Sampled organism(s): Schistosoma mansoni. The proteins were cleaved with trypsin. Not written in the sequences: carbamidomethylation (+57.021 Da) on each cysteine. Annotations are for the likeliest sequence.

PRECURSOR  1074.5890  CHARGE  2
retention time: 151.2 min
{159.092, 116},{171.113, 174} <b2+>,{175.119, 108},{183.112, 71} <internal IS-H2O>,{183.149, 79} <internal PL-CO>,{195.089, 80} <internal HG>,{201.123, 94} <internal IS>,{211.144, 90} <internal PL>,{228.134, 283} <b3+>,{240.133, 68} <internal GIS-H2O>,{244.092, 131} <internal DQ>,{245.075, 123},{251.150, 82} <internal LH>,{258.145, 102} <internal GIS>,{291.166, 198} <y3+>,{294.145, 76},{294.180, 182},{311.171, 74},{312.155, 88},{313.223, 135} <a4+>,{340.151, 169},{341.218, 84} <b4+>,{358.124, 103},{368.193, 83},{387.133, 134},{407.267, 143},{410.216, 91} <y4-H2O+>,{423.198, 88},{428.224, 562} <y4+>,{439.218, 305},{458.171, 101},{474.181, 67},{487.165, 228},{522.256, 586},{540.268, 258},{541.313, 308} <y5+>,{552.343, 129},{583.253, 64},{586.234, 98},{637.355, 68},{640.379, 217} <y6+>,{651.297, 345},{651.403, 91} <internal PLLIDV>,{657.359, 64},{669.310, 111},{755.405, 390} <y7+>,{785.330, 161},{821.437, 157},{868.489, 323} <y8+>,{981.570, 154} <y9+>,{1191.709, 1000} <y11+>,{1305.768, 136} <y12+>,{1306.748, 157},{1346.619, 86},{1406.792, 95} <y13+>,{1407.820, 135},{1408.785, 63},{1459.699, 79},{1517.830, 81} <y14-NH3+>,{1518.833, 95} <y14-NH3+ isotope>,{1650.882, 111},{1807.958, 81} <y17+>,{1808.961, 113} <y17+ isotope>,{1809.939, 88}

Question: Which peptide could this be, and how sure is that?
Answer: GIGISADQTNPLLIDVLHGSK
Certainty: 99%
Also possible: none found

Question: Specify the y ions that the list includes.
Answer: y3, y4, y5, y6, y7, y8, y9, y11, y12, y13 and y17.